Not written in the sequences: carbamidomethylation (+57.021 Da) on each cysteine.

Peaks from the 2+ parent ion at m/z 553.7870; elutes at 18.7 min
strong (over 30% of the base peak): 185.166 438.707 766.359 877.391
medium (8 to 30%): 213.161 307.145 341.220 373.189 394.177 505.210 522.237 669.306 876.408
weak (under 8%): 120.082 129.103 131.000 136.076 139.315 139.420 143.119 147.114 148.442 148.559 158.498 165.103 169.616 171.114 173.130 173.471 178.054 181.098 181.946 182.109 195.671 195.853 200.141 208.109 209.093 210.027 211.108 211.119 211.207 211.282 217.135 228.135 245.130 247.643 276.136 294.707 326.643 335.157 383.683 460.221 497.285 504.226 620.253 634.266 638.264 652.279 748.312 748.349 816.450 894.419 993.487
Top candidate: LVQPFQSCK (almost certain, 99%)
Formula: C49H79N13O14S | Monoisotopic mass: 1105.5590 Da | Mass error: +0.4 ppm | Matched intensity: 85% | Cleavages seen: 8 of 8 | Protein match: DUF1611 domain-containing protein (KsCSTR_41130, Q1Q7G7) | Residues: 289-297 | Organism: Kuenenia stuttgartiensis | Observed mass: 1105.559 Da | Order not shown by the fragments: none
Annotation:
  147.114 y1
  307.145 y2
  394.177 y3
  522.237 y4
  669.306 y5
  335.157 y5²⁺
  766.359 y6
  383.683 y6²⁺
  894.419 y7
  993.487 y8
  213.161 b2
  341.220 b3
  129.103 y1-H2O
  504.226 y4-H2O
  505.210 y4-NH3
  652.279 y5-NH3
  326.643 y5-NH3²⁺
  748.349 y6-H2O
  876.408 y7-H2O
  877.391 y7-NH3
  438.707 y7-H2O²⁺
  185.166 a2
  200.141 internal VQ-CO
  217.135 internal PF-CO
  228.135 internal VQ
  245.130 internal PF
  276.136 internal FQ
  373.189 internal QPF
  460.221 internal PFQS
  620.253 internal PFQSC
  120.082 imm. F

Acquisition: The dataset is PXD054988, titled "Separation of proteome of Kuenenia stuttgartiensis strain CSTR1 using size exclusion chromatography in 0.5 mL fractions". The sample material stems from Candidatus Kuenenia stuttgartensis. French press lysis, SEC (Superdex 200, 100 mM ammonium bicarbonate), GAPDH internal standard, DTT/IAA, trypsin digestion, C18 desalting, nano-LC-MS/MS on Orbitrap Fusion, 60 min gradient. The digesting enzyme was trypsin. Instrument used: Orbitrap Fusion. Fragmentation used: HCD.